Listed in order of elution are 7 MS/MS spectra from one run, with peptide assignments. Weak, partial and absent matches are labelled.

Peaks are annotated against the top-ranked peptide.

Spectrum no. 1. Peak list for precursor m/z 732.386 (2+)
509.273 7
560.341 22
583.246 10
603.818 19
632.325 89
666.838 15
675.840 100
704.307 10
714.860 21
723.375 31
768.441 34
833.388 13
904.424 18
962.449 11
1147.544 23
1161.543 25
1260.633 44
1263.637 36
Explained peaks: 560.341 is y6+; 768.441 is y8+; 603.818 is y12++; 1263.637 is y13+; 632.325 is y13++; 675.840 is y14++; 583.246 is b6+; 833.388 is b8+; 904.424 is b9+; 1260.633 is b13+; 509.273 is y10-NH3++; 666.838 is y14-H2O++; 723.375 is prec-H2O++
Proposed peptide: LSGGDH(ox)IHAGTVVGK (70%); alternatively other (30%)

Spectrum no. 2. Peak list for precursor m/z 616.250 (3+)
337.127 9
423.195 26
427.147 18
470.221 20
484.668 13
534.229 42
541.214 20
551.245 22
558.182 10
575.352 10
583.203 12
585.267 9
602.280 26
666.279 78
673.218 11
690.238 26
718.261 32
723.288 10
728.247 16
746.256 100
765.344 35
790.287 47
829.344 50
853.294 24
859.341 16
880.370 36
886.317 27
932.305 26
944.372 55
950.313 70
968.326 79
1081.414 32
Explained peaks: 423.195 is y3+; 551.245 is y4+; 690.238 is y5+; 853.294 is y6+; 427.147 is y6++; 968.326 is y7+; 484.668 is y7++; 1081.414 is y8+; 541.214 is y8++; 534.229 is y4-NH3+; 673.218 is y5-NH3+; 950.313 is y7-H2O+
Proposed peptide: LDESTGYIDYDQM(ox)EK with an aluminium ion in place of three protons (+23.958 Da); the site is not settled (40%); alternatively other (60%)

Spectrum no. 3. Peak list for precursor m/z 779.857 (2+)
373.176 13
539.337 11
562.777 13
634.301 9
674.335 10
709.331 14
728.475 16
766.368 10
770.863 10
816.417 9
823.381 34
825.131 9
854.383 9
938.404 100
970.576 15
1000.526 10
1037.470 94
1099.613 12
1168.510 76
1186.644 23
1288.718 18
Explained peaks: 709.331 is y6+; 823.381 is y7+; 938.404 is y8+; 1037.470 is y9+; 1168.510 is y10+
Proposed peptide: GVSFMVDNC(cam)STTAR(me) (35%); alternatively other (65%)

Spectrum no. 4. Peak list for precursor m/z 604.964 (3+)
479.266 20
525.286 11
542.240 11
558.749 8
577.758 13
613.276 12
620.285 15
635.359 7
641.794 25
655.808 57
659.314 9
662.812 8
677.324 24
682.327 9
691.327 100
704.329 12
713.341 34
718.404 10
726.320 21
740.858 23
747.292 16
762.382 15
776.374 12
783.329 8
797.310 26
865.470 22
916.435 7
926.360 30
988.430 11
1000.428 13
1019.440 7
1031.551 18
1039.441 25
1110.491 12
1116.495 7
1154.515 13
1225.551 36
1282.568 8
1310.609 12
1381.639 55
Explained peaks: no ion series assigned
Proposed peptide: no reliable match

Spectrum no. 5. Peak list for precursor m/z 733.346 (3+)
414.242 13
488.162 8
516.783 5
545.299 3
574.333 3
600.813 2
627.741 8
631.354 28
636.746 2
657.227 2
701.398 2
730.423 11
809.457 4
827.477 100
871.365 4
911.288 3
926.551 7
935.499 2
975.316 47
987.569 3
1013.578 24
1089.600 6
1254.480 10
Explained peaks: no ion series assigned
Proposed peptide: unidentified

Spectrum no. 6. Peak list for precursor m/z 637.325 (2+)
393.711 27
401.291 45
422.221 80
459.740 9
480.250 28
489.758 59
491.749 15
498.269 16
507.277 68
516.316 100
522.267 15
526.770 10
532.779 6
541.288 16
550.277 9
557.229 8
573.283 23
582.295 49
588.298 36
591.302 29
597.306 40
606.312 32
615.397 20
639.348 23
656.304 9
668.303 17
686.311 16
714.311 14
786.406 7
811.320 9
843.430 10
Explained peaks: no ion series assigned
Proposed peptide: unassigned

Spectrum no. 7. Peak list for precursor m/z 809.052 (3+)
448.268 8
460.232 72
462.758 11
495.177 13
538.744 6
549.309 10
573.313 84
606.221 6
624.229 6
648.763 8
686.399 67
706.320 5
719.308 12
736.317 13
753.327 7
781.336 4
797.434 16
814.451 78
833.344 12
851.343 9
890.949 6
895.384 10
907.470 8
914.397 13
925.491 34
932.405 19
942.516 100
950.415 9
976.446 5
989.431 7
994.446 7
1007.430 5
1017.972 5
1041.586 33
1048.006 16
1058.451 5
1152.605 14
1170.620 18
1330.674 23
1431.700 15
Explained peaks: 460.232 is y4+; 573.313 is y5+; 686.399 is y6+; 814.451 is y7+; 942.516 is y8+; 1041.586 is y9+; 1170.620 is y10+; 1330.674 is y11+; 1431.700 is y12+; 781.336 is b7+; 895.384 is b8+; 994.446 is b9+; 797.434 is y7-NH3+; 925.491 is y8-NH3+; 1152.605 is y10-H2O+; 976.446 is b9-H2O+
Proposed peptide: DTLGQEINVTC(cam)EVQQLLGNNR with an aluminium ion in place of three protons (+23.958 Da) (unlocalised) (90%)
Organism: Arabidopsis thaliana

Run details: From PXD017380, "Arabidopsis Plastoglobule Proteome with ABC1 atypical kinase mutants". Material from Arabidopsis thaliana was analysed. The study asks how loss of ABC1 atypical kinases changes the protein composition of chloroplast plastoglobules and thylakoids in Arabidopsis. Wild type and null mutants abc1k1, abc1k3 and abc1k6 were grown on soil, and plastoglobule and thylakoid proteins were separated on two gels (biological replicates). Each lane was cut into gel slices and analysed by label-free LC-MS/MS. The sample: strain: Col-0; time: 2.5 weeks growth; medium: soil, 16 hour photoperiod. Digestion of the proteins employed trypsin. Data acquired on Q Exactive.